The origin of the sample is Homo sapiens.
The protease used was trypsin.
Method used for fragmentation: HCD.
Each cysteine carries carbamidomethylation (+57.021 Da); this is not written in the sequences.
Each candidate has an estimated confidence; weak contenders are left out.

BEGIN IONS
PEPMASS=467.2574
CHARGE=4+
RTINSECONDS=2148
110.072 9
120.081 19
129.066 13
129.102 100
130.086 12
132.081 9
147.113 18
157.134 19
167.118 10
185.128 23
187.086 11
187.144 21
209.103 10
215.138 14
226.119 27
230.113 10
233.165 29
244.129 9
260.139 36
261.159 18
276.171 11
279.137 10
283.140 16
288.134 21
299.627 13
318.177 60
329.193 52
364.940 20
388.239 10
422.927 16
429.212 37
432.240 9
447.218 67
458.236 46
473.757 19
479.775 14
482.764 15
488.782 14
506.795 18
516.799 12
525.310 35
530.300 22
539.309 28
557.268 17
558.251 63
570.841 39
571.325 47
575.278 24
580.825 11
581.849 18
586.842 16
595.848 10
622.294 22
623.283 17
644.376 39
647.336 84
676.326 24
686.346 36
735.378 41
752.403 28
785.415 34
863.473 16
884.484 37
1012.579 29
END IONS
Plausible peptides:
  LAAHDNLKLTITQEGNK (0.99)
Molecular formula: C80H136N24O27
Error: -0.1 ppm
Measured neutral mass: 1865.000 Da
Residues whose order the peaks leave open: L1-A2, A3-N6
Peak annotations:
y1-H2O: 129.102
y4: 447.218
y5-NH3: 558.251
y3: 318.177
b7: 735.378
y4-H2O: 429.212
b10++: 539.309
y6: 676.326
y5: 575.278
b2: 185.128
b6: 622.294
b10-H2O++: 530.300
a2: 157.134
y2: 261.159
y1: 147.113
y5-H2O: 557.268
b11-H2O++: 586.842
b8: 863.473
b9-H2O++: 479.775
b9++: 488.782
y1-NH3: 130.086
b2-H2O: 167.118
y5-H2O++: 279.137
b11++: 595.848
immonium H: 110.072
b8++: 432.240
y2-NH3: 244.129